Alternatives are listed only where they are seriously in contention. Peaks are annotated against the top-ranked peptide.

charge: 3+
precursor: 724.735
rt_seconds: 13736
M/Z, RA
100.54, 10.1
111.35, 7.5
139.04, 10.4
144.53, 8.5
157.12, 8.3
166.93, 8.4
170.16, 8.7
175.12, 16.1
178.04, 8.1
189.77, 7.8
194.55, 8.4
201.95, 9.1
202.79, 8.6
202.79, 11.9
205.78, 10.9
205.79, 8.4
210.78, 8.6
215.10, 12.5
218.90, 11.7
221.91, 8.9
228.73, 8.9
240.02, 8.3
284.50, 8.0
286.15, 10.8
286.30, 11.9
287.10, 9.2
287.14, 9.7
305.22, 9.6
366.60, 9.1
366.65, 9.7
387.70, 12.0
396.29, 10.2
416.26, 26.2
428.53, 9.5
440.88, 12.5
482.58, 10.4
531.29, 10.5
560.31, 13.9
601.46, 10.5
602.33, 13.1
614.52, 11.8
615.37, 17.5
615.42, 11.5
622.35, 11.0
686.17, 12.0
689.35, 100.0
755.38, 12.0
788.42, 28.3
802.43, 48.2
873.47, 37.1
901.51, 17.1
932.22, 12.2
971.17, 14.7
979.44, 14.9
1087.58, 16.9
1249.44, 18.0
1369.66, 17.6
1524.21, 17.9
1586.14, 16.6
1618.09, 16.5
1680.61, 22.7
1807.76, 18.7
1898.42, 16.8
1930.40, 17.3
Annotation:
y1: 175.12
y3: 416.26
y4: 531.29
y5: 602.33
y7: 788.42
y8: 901.51
b3: 560.31
b4: 689.35
b5: 802.43
b6: 873.47
b8: 1087.58
y2-NH3: 286.15
Candidate sequences:
* [TMT6plex]-QMAEIAVDAILSVADLQR: 99%
Modifications: a TMT 6/10/11-plex tag on the N-terminus
Elemental formula: C91[13C]4H163N24[15N]O30S
Monoisotopic mass: 2171.1823 Da
Backbone bonds with an ion: 11 of 17
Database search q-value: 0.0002
Protein match: T-complex protein 1 subunit epsilon (MGAL_10B076912, A0A8B6BGH3)
Position in protein: 184-201
Protein's organism: Mytilus galloprovincialis
Observed mass: 2171.183 Da

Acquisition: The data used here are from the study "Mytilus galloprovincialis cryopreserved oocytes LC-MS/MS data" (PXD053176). This sample is of Mytilus galloprovincialis origin. Sample details: material: oocytes; multiplexed conditions: seawater control, DMSO 1.5 M, ethylene glycol 1.5 M, each cryoprotectant with flash freezing or monitored slow freezing; fraction: 6. enzyme=trypsin. What were the spectra measured on? LTQ Orbitrap Elite.